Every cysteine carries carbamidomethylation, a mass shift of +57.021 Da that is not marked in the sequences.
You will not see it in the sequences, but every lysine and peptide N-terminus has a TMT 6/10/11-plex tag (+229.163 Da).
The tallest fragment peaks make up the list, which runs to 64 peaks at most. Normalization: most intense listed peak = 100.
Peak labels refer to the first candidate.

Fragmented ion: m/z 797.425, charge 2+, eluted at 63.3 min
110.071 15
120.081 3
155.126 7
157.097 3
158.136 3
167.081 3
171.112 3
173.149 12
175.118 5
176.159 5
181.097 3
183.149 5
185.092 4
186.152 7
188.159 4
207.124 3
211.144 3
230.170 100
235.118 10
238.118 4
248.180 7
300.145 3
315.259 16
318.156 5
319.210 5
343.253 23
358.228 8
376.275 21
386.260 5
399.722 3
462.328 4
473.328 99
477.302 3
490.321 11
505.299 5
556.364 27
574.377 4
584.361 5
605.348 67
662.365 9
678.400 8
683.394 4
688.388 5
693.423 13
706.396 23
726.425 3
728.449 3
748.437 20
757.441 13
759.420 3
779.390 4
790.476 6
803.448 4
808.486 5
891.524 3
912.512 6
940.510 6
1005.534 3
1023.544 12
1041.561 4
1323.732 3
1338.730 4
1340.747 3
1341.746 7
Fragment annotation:
* 376.28 = y1 +K
* 473.33 = y2 +P
* 343.25 = b1 +L
* 490.32 = b2 +F
* 605.35 = b3 +D
* 706.40 = b4 +T
* 803.45 = b5 +P
* 940.51 = b6 +H
* 556.36 = y3-H3PO4
* 693.42 = y4-H3PO4
* 790.48 = y5-H3PO4
* 891.52 = y6-H3PO4
* 688.39 = b4-H2O
* 1023.54 = b7-H3PO4
* 315.26 = a1
* 462.33 = a2
* 678.40 = a4
* 912.51 = a6
* 748.44 = p-H3PO4²⁺
* 207.12 = internal PH-CO
* 235.12 = internal PH
* 110.07 = imm H
* 120.08 = imm F
* 230.17 = tag ion
Proposed peptide: LFDTPHT(ph)PK
Assignment confidence: 99%
Chemical formula: C65[13C]8H115N14[15N]2O21P
Theoretical neutral mass: 1592.8369 Da
Backbone bonds with an ion: 8 of 8
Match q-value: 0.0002
Source protein: Wee1-like protein kinase (WEE1, P30291)
Location: 184-192
Organism: Homo sapiens
Observed mass: 1592.835 Da
Residues the ladder does not order: none

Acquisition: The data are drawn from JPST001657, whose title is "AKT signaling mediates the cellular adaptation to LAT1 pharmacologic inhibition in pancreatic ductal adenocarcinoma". Sample origin: Homo sapiens. Digestion was done with trypsin. Measured on Q Exactive.